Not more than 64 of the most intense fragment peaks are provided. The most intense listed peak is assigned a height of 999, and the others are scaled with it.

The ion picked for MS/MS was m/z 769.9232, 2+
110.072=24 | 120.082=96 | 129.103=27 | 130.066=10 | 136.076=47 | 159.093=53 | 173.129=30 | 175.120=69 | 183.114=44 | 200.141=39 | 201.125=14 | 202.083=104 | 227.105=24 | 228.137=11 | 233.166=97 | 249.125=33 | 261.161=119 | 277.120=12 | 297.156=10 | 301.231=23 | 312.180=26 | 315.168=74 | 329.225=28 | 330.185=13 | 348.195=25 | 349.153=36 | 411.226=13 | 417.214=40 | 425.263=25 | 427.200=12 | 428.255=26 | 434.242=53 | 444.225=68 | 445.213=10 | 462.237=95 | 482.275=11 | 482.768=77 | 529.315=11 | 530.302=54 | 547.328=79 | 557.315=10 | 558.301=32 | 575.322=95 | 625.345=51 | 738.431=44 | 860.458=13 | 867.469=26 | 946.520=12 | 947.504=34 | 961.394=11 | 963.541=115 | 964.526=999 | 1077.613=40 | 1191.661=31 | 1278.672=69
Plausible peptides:
1) LFSNIPEIAQ(deam)LHR (prob. 99%)
Formula: C70H111N19O20
Calculated mass: 1537.8253 Da
Precursor mass error: +4.3 ppm
Protein: Pleckstrin homology domain-containing family G member 5 (PLEKHG5, O94827)
Protein positions: 383-395
Organism: Homo sapiens
Measured neutral mass: 1537.832 Da
Annotation: 175.120 y1 | 312.180 y2 | 425.263 y3 | 625.345 y5 | 738.431 y6 | 867.469 y7 | 434.242 y7 2+ | 964.526 y8 | 482.768 y8 2+ | 1077.613 y9 | 1191.661 y10 | 261.161 b2 | 348.195 b3 | 462.237 b4 | 575.322 b5 | 946.520 y8-H2O | 947.504 y8-NH3 | 530.302 y9-H2O 2+ | 330.185 b3-H2O | 444.225 b4-H2O | 445.213 b4-NH3 | 557.315 b5-H2O | 558.301 b5-NH3 | 233.166 a2 | 547.328 a5 | 200.141 NI-CO internal | 202.083 SN internal | 227.105 PE internal | 228.137 NI internal | 297.156 SNI-H2O internal | 315.168 SNI internal | 349.153 FSN internal | 411.226 PEIA internal | 110.072 immonium H | 120.082 immonium F

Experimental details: In terms of species, the sample is from Homo sapiens. Digestion of the proteins employed trypsin. Which fragmentation method? HCD.